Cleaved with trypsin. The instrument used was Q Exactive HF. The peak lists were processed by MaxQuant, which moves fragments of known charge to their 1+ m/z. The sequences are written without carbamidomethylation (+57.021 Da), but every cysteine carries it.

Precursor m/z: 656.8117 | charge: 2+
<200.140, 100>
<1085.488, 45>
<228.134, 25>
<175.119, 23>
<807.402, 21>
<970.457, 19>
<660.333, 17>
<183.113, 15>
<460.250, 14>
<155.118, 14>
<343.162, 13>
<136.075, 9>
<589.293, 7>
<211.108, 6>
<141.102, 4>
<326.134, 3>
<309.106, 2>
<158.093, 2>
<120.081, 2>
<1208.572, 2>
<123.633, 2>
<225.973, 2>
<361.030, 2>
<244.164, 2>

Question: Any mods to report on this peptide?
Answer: No.

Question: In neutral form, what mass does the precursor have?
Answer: 1311.609 Da = 2 × (m/z − 1.00728).

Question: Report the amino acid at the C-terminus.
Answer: The residue is arginine (R).

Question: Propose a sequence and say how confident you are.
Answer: {"NIDYFAEAVDR": 0.99}

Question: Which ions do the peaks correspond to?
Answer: 175.119 is y1 +R, 460.250 is y4 +AVD, 589.293 is y5 +E, 660.333 is y6 +A, 807.402 is y7 +F, 970.457 is y8 +Y, 1085.488 is y9 +D, 228.134 is b2 +NI, 343.162 is b3 +D, 158.093 is y1-17, 211.108 is b2-17, 326.134 is b3-17, 200.140 is a2, 120.081 is imm. F, 136.075 is imm. Y

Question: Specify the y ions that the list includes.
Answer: y1, y4, y5, y6, y7, y8 and y9.

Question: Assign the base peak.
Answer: That's a2 at m/z 200.140, in other words the first 2 residues (NI), charge 1+, minus CO.

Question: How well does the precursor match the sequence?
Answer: The theoretical m/z is 656.8120, which gives an error of -0.5 ppm.

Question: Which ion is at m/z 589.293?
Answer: Identity of m/z 589.293: y5 - the last 5 residues (EAVDR), charge 1+.